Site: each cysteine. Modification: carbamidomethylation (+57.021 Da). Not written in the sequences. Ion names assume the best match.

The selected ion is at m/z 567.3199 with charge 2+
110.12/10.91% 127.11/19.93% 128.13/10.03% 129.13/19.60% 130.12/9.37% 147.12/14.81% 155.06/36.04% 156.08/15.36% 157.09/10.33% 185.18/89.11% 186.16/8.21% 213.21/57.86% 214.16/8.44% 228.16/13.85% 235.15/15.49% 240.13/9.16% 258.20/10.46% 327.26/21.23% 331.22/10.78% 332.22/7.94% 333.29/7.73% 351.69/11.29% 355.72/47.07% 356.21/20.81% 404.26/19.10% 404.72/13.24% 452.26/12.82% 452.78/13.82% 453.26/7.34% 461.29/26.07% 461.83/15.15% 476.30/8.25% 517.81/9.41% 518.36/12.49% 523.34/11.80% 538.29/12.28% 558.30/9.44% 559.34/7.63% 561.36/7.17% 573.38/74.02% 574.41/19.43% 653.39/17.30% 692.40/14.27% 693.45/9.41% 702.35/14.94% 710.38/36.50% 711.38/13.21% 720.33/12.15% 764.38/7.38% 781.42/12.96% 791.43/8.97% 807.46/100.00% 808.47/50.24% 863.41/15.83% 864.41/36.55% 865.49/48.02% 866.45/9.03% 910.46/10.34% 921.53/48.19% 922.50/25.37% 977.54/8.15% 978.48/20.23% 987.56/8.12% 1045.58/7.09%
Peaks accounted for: {"110.12": "imm. H", "129.13": "y1-H2O+", "147.12": "y1+", "185.18": "a2+", "213.21": "b2+", "258.20": "y2-H2O+", "327.26": "b3+", "355.72": "y6++", "404.26": "y7++", "461.29": "y8++", "476.30": "y4+", "517.81": "y9++", "558.30": "prec-H2O++", "561.36": "b5+", "573.38": "y5+", "574.41": "y5+ isotope", "692.40": "y6-H2O+", "710.38": "y6+", "711.38": "y6+ isotope", "807.46": "y7+", "808.47": "y7+ isotope", "921.53": "y8+", "922.50": "y8+ isotope", "987.56": "b9+"}
Likeliest peptide: VINPHPTVEK - 99%
Precursor error: +1.0 ppm; Share of listed intensity explained: 57%; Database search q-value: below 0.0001; Protein: 3-hydroxybutyryl-CoA dehydrogenase (Nmar_1028, A9A3J2); Organism: Nitrosopumilus maritimus; Order taken from the database: T7-E9

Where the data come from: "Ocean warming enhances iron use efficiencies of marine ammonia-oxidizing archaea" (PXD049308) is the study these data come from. The biological source of the sample is Nitrosopumilus maritimus SCM1. The sample: strain: SCM1; material: whole cells; medium: trace metal clean medium with 1 mM ammonia. Enzyme: trypsin. What were the spectra measured on? Orbitrap Fusion. The fragment scans are low resolution (about ±0.5 m/z).